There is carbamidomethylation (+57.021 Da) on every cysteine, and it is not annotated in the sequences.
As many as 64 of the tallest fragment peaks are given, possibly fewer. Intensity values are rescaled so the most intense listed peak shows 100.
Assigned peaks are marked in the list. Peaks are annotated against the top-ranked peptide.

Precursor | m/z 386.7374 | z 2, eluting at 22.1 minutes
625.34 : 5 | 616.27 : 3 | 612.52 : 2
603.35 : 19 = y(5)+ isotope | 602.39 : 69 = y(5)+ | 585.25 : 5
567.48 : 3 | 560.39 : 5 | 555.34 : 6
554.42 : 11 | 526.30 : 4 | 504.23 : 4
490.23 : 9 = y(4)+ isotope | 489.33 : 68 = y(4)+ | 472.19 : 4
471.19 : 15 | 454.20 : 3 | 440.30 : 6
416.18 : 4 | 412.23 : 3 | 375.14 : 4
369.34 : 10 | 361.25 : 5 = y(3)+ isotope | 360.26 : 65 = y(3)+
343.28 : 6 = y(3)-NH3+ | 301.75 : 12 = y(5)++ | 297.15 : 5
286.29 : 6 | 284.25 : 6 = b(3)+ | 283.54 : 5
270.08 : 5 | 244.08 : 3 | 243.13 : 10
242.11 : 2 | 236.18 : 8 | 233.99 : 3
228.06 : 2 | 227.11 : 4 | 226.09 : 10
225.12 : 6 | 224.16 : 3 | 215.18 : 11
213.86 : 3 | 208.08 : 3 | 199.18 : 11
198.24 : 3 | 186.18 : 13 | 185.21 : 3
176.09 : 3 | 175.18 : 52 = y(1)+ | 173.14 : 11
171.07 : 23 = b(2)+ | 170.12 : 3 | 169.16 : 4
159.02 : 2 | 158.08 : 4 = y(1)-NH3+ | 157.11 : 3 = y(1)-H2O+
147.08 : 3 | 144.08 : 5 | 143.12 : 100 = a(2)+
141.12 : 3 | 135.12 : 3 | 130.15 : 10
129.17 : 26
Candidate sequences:
  GLLEGKR (0.95)
Error: -0.1 ppm; Explained intensity: 60%; Observed mass: 771.460 Da

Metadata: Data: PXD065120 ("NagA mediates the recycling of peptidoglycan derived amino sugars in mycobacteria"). The sample derives from Mycolicibacterium smegmatis. Conditions of this sample: material: whole cells; medium: Middlebrook 7H9; time: mid-exponential phase (OD600 0.8); genotype: nagA deletion mutant. The digestion used trypsin. The data come from Orbitrap Fusion. Fragment masses are of low resolution, good to about 0.5 m/z.